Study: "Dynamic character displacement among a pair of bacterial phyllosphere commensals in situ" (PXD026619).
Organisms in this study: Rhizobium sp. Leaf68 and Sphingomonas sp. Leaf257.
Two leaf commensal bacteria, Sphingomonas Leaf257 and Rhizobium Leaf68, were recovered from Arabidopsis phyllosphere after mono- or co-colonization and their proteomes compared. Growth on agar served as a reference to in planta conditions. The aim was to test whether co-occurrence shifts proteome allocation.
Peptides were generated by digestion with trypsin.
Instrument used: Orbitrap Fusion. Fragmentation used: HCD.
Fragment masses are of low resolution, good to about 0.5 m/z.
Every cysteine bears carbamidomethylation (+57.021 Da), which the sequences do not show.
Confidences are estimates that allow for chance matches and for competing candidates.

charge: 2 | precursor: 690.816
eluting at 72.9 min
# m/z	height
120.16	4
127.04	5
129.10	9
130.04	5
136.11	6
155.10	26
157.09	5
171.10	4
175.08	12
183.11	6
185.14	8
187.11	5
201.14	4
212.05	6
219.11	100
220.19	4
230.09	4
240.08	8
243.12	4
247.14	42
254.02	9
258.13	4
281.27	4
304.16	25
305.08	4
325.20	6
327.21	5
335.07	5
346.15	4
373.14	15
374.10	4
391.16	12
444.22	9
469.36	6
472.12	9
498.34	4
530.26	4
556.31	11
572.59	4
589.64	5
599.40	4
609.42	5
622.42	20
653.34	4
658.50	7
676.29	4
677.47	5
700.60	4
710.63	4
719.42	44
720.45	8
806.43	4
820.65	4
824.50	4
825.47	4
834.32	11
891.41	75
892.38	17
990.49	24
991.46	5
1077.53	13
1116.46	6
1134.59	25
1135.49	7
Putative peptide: M[Oxidation]VGSVGDYSFFR
Chance of being right: 99%
PTMs: oxidation on M1 | Elemental formula: C62H89N15O19S | Theoretical neutral mass: 1379.6180 Da | Matched intensity: 66% | From protein: TonB-dependent receptor (NS258_10910, A0A147J7Z4) | Order not shown by the fragments: M1-V2
Ion assignments: 175.08 (y(1) +R), 469.36 (y(3) +FF), 556.31 (y(4) +S), 719.42 (y(5) +Y), 834.32 (y(6) +D), 891.41 (y(7) +G), 990.49 (y(8) +V), 1077.53 (y(9) +S), 1134.59 (y(10) +G), 247.14 (b(2) +M[Oxidation]V), 304.16 (b(3) +G), 391.16 (b(4) +S), 157.09 (y(1)-H2O), 1116.46 (y(10)-H2O), 373.14 (b(4)-H2O), 472.12 (b(5)-H2O), 219.11 (a(2)), 136.11 (immonium Y), 374.10 (b(4)-H2O iso1), 720.45 (y(5) iso1), 892.38 (y(7) iso1), 991.46 (y(8) iso1), 1135.49 (y(10) iso1)